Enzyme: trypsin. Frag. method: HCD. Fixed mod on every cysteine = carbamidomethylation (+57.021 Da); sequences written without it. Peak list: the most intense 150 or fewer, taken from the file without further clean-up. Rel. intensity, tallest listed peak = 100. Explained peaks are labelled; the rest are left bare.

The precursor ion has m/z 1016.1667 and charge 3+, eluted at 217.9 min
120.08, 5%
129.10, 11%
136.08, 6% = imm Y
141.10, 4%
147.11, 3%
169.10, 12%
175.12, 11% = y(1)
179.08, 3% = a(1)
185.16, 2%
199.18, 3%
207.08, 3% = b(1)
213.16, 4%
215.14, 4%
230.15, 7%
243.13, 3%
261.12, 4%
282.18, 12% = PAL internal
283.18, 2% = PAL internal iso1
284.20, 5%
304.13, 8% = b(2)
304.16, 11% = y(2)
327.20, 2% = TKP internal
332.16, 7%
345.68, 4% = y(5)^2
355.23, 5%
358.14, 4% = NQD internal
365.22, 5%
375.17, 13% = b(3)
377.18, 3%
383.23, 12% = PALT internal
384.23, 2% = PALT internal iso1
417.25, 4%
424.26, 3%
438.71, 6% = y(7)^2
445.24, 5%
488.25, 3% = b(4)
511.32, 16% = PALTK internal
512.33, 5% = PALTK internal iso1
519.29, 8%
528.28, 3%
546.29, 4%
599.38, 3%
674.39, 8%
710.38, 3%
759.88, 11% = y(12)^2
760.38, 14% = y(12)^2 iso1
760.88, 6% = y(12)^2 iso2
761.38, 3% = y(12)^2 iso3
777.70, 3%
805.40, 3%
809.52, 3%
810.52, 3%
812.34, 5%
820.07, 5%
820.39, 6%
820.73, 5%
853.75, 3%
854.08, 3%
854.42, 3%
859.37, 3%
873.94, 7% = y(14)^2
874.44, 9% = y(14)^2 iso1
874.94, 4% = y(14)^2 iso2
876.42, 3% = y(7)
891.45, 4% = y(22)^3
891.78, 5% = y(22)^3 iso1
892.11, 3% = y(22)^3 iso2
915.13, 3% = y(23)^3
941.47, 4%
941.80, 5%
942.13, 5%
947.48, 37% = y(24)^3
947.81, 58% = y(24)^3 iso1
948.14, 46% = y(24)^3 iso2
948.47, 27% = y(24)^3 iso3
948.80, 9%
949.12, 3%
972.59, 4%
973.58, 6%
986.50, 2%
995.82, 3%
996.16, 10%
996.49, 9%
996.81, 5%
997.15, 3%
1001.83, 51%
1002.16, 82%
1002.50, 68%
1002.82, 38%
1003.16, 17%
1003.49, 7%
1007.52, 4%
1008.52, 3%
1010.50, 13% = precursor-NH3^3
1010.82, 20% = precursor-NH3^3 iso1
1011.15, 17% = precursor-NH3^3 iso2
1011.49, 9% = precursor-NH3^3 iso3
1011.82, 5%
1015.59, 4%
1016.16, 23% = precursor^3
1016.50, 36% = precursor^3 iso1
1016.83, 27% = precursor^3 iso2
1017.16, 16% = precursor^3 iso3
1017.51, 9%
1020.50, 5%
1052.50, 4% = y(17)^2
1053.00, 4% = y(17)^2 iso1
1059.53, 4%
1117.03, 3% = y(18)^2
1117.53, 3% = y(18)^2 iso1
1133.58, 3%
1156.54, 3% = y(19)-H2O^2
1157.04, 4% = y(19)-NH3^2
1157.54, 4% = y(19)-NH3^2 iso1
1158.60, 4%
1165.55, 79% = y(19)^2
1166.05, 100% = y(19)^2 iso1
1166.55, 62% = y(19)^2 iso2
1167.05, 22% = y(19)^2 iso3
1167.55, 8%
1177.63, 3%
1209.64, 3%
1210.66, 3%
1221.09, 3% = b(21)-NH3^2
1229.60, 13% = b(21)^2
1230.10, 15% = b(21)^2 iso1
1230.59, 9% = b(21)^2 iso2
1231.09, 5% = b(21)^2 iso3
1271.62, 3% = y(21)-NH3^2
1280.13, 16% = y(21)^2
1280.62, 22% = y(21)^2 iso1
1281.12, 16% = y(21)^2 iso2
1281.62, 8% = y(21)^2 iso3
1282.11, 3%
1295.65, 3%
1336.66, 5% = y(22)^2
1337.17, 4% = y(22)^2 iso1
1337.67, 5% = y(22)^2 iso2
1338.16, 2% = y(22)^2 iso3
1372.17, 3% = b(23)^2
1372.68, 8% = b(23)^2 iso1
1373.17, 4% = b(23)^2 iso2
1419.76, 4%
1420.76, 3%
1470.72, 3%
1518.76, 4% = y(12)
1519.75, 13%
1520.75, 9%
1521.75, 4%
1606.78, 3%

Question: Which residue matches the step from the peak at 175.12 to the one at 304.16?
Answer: Here the gap is 129.04, a match for glutamate (E) with its residue mass of 129.04.

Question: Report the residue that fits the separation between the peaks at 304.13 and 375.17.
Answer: The spacing comes out at 71.04. That corresponds to alanine (A), residue mass 71.04.

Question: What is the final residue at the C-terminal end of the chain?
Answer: Arginine, symbol R.

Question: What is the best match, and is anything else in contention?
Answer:
* (carb)-YPALTKPENQDIDWTLLEGETREER - high